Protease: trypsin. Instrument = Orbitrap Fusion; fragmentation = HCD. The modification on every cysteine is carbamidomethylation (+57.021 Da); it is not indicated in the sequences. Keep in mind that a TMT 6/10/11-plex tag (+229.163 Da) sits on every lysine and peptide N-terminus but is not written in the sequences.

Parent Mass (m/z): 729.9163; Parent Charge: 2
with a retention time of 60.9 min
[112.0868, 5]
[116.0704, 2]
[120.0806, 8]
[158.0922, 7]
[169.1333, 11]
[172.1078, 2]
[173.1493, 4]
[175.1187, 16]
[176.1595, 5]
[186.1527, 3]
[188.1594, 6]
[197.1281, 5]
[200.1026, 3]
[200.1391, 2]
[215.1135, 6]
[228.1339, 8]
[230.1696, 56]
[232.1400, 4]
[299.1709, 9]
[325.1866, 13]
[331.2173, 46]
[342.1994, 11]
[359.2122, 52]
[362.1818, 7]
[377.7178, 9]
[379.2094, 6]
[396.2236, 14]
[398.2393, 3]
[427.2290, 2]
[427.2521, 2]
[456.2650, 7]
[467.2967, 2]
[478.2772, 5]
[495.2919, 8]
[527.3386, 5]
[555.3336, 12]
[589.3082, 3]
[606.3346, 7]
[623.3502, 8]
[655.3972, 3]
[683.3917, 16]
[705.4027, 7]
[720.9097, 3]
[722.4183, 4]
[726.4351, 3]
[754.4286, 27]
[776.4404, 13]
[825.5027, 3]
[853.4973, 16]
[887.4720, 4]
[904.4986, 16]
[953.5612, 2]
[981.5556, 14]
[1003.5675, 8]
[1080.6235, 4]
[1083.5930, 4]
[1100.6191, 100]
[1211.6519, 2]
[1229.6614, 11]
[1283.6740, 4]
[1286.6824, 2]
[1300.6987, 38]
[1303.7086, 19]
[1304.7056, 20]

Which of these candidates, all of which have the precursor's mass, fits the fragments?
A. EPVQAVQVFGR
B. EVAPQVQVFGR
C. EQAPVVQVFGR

Result: A, EPVQAVQVFGR.

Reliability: 99%
What each peak is: 112.0868: imm. R-NH3, 120.0806: imm. F, 158.0922: y1-NH3, 169.1333: int. PV-CO, 172.1078: int. QA-CO, 175.1187: y1, 197.1281: int. PV, 200.1026: int. QA, 200.1391: int. VQ-CO, 215.1135: y2-NH3, 228.1339: int. VQ, 230.1696: whole tag, 232.1400: y2, 299.1709: int. VQA, 325.1866: int. PVQ, 331.2173: a1, 359.2122: b1, 362.1818: y3-NH3, 379.2094: y3, 396.2236: int. PVQA, 398.2393: int. VQAV, 427.2290: int. QAVQ, 456.2650: b2, 478.2772: y4, 495.2919: int. PVQAV, 527.3386: a3, 555.3336: b3, 589.3082: y5-NH3, 606.3346: y5, 623.3502: int. PVQAVQ, 655.3972: a4, 683.3917: b4, 705.4027: y6, 720.9097: precursor-H2O^2, 726.4351: a5, 754.4286: b5, 776.4404: y7, 825.5027: a6, 853.4973: b6, 887.4720: y8-NH3, 904.4986: y8, 953.5612: a7, 981.5556: b7, 1003.5675: y9, 1080.6235: b8, 1083.5930: y10-NH3, 1100.6191: y10